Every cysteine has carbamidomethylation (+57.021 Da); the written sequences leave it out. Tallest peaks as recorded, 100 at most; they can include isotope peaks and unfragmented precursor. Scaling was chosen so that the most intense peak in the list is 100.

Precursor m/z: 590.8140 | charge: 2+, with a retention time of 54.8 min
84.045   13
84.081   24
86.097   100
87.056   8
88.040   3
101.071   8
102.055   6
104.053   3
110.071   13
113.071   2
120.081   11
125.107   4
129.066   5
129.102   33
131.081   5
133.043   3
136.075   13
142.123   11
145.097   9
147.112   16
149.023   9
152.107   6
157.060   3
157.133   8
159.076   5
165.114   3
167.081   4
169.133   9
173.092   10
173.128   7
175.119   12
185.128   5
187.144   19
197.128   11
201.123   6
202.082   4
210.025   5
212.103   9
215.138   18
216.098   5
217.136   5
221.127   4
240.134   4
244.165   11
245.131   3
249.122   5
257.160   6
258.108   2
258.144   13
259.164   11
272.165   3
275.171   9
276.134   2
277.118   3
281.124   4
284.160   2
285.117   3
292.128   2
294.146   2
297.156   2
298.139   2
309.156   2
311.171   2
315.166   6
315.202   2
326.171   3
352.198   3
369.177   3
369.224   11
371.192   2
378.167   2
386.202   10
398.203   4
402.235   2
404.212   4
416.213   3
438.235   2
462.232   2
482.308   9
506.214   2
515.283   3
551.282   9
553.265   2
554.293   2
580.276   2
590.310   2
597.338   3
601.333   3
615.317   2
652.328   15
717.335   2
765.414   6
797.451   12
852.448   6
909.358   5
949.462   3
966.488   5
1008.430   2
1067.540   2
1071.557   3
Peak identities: 147.11 is y1 +K, 275.17 is y2 +Q, 404.21 is y3 +E, 551.28 is y4 +F, 652.33 is y5 +T, 765.41 is y6 +L, 852.45 is y7 +S, 966.49 is y8 +N, 1067.54 is y9 +T, 215.14 is b2 +LT, 416.21 is b4 +NS, 129.10 is y1-H2O, 257.16 is y2-H2O, 258.14 is y2-NH3, 386.20 is y3-H2O, 949.46 is y8-NH3, 197.13 is b2-H2O, 311.17 is b3-H2O, 398.20 is b4-H2O, 187.14 is a2, 297.16 is int NSL-H2O, 315.17 is int NSL, 378.17 is int TFE, 84.05 is E-H2O immonium, 84.08 is K-NH3 immonium, 86.10 is L/I immonium, 87.06 is N immonium, 101.07 is Q immonium, 102.06 is E immonium, 120.08 is F immonium
Sequence: LTNSLTFEQK - 0.99
Molecular formula: C52H85N13O18; Matched intensity: 53%; Backbone bonds with an ion: 9 of 9; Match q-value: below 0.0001
Probably co-isolated: ASALMLNM[Oxidation]KPVAQSAPK, charge 3, m/z 591.65; its peaks: 159.08 is b2, 244.17 is y2, 315.20 is y3, 402.24 is y4, 601.33 is y6, 797.45 is y8

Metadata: Sample source (organism): Schistosoma mansoni. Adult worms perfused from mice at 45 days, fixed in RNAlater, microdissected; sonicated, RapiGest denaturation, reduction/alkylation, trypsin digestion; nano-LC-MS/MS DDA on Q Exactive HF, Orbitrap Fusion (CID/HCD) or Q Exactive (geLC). Recorded for this sample: material: male posterior third (back end); time: adult, 45 days after mouse infection; sex: male. Proteolysis: trypsin.